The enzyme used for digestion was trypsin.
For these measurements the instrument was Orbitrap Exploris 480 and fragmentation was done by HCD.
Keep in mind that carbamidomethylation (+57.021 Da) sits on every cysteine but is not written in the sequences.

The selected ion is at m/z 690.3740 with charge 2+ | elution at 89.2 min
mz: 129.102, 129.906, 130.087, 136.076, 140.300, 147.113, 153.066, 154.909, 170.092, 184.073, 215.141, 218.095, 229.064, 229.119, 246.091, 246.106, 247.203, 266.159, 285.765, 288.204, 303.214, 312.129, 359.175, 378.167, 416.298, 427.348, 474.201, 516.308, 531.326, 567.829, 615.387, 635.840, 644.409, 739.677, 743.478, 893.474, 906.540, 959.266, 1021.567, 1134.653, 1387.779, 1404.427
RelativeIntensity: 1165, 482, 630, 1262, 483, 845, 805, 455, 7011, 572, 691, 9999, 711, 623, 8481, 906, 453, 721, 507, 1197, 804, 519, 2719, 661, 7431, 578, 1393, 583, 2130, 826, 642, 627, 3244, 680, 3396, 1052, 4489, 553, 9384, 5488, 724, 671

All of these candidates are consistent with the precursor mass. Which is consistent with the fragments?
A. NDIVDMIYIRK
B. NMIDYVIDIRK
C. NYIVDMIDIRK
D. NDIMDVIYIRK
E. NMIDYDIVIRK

NMIDYVIDIRK (B). Matched b and y ion counts: 3 for A, 13 for B, 5 for C, 5 for D and 11 for E.

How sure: very strong
Annotated peaks: 129.102: y1-H2O, 130.087: y1-NH3, 136.076: immonium Y, 147.113: y1, 218.095: a2, 229.064: b2-NH3, 229.119: internal-ID, 246.091: b2, 303.214: y2, 359.175: b3, 378.167: internal-DYV, 416.298: y3, 474.201: b4, 531.326: y4, 567.829: y9++, 644.409: y5, 743.478: y6, 906.540: y7, 1021.567: y8, 1134.653: y9